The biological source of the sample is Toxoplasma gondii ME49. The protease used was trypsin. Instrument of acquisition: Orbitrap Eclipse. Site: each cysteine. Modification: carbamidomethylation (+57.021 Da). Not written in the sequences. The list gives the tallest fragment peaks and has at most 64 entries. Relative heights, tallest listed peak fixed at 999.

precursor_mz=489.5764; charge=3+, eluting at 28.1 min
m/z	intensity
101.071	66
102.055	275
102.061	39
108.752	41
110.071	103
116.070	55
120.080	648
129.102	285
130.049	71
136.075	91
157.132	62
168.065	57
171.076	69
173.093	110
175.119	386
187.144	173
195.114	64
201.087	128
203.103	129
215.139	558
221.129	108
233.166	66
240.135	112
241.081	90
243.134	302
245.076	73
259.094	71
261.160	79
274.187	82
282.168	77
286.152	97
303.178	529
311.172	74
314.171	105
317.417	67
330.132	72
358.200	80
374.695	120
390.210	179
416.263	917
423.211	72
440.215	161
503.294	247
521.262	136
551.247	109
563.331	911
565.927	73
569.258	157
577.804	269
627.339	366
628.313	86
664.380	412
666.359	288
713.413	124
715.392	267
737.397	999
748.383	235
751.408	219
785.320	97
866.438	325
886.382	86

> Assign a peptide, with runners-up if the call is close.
{"EKAEEESTFLQR": "very high, 99%"}

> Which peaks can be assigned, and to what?
y1 175.119
y2 303.178
y3 416.263
y4 563.331
y4 2+ 282.168
y5 664.380
y6 751.408
y2-NH3 286.152
b2-H2O 240.135
b3-H2O 311.172
b4-H2O 440.215
b5-H2O 569.258
b8-H2O 886.382
a1 102.055
internal-AE-CO 173.093
internal-AE 201.087
internal-FL-CO 233.166
internal-EE-H2O 241.081
internal-EE 259.094
internal-FL 261.160
internal-AEE 330.132
imm(Q) 101.071
imm(F) 120.080
Likely interfering peptide: LEAYISQR (2+, m/z 490.26): b2 243.134, b3 314.171, y3 390.210, y4 503.294, y5 666.359, y6 737.397, y7 866.438